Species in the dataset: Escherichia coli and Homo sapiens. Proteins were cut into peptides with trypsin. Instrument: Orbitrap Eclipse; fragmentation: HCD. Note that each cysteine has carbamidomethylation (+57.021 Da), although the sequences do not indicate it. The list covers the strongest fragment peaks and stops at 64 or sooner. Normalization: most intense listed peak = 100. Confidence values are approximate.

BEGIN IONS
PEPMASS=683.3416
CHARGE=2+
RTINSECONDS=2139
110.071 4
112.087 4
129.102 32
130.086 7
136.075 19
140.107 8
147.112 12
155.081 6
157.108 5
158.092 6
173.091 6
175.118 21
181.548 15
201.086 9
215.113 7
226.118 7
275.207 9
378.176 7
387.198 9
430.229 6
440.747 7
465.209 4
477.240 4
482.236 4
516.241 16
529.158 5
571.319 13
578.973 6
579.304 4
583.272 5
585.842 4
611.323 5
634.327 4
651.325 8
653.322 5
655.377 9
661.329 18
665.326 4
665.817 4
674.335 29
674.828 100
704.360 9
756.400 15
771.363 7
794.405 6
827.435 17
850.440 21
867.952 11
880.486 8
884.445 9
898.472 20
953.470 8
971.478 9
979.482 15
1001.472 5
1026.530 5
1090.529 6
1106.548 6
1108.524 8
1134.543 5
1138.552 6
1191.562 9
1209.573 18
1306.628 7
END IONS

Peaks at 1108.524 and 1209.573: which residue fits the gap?
That is a gap of 101.049, so it matches threonine (T) (residue mass 101.048).

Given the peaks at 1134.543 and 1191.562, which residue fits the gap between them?
The gap amounts to 57.019; the matching residue is glycine (G) at residue mass 57.021.

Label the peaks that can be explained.
immonium R-NH3 = 112.087 | immonium Y = 136.075 | internal GP = 155.081 | y1-H2O = 157.108 | y1-NH3 = 158.092 | y1 = 175.118 | y2-NH3 = 215.113 | y3-NH3 = 378.176 | b3 = 387.198 | y4-NH3 = 465.209 | b9-H2O++ = 477.240 | y4 = 482.236 | b4 = 516.241 | p-H2O++ = 674.335 | p-NH3++ = 674.828 | b7 = 771.363 | y8 = 850.440 | b8 = 884.445 | b9-H2O = 953.470 | b9 = 971.478 | y9 = 979.482 | a10 = 1106.548 | y10 = 1108.524 | b10 = 1134.543 | b11 = 1191.562 | y11 = 1209.573

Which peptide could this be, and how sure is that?
RTEEGPTLSYGR
Confidence: 99%

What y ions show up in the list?
y1, y4, y8, y9, y10 and y11.

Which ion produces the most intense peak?
At m/z 674.828 the ion is p-NH3++, which denotes the whole peptide after loss of ammonia.

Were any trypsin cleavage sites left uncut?
The peptide has 1, after R1.